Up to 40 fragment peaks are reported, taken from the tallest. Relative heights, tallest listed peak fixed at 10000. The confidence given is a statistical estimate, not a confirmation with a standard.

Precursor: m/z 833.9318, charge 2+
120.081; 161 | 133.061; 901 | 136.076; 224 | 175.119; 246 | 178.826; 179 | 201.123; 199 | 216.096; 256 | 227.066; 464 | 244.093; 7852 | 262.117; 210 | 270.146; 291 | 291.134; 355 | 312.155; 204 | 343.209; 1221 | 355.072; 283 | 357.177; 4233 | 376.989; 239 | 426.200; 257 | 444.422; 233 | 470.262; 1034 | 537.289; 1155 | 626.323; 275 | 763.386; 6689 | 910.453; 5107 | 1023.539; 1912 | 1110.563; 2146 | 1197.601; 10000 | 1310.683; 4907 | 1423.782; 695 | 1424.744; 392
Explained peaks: y1 (175.12); y3 (343.21); y5 (537.29); y7 (763.39); y8 (910.45); y9 (1023.54); y10 (1110.56); y11 (1197.60); y12 (1310.68); y13 (1423.78); b2 (244.09); b3 (357.18); b4 (470.26); b2-NH3 (227.07); a2 (216.10); LS internal (201.12); Imm-F (120.08)
Possible sequences:
#1 DQLLSSLFPEGHPAR - confident, 99%
Chemical formula: C74H115N21O23
Theoretical neutral mass: 1665.8475 Da
Mass error: +0.9 ppm
Intensity explained: 92%
Bond coverage: 10 of 14

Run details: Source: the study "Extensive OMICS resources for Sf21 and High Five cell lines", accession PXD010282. Organisms in this study: Spodoptera frugiperda and Trichoplusia ni. Sample conditions: strain: High Five; material: cells; extract: tryptic peptides, high pH reversed-phase prefractionated; method: MaxQuant Andromeda peak list, HCD FTMS. Protein cleavage by trypsin. Processing: isotope clusters collapsed and converted to charge 1; other peaks left as measured.